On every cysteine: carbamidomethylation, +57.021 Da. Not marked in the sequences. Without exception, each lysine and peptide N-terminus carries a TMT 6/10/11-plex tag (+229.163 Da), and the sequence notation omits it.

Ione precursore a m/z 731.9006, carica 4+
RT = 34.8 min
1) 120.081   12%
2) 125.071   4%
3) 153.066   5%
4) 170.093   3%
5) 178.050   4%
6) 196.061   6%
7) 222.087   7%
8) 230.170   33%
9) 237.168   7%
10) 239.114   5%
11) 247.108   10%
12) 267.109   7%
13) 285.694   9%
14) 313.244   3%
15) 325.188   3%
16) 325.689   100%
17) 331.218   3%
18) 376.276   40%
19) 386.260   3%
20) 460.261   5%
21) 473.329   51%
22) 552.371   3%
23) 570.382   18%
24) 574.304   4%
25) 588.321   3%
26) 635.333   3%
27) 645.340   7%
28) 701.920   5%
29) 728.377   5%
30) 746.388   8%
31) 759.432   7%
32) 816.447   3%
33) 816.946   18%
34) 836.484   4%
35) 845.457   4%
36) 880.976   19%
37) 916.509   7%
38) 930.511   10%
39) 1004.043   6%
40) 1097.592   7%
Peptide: TEGGATVTVKDDQVFSM(+15.99)NPPK
Probability correct: 0.99
Elemental formula: C119[13C]12H213N28[15N]3O41S; Mass error: +5.6 ppm; Protein: Myosin-4 (Myh4, Q5SX39); Taxon: Mus musculus
Labelled peaks: 376.276 is y1, 473.329 is y2, 237.168 is y2²⁺, 570.382 is y3, 285.694 is y3²⁺, 331.218 is b1, 460.261 is b2, 574.304 is b4, 645.340 is b5, 746.388 is b6, 845.457 is b7, 701.920 is b10²⁺, 759.432 is b11²⁺, 816.946 is b12²⁺, 880.976 is b13²⁺, 930.511 is b14²⁺, 1004.043 is b15²⁺, 552.371 is y3-H2O, 728.377 is b6-H2O, 588.321 is internal KDD, 120.081 is imm. F, 230.170 is cleaved tag

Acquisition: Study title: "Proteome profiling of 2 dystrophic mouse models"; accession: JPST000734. The sample was taken from Mus musculus. Recorded for this sample: strain: C57BL/6 background; material: tibialis anterior muscle; health: mixed: healthy and Duchenne muscular dystrophy models; time: 16 weeks of age; multiplexed genotypes: wild type, mdx, mdx52 (3 mice each); fraction: IEF fraction 48. Protease for the digest: trypsin. Fragmentation: HCD; instrument: Q Exactive.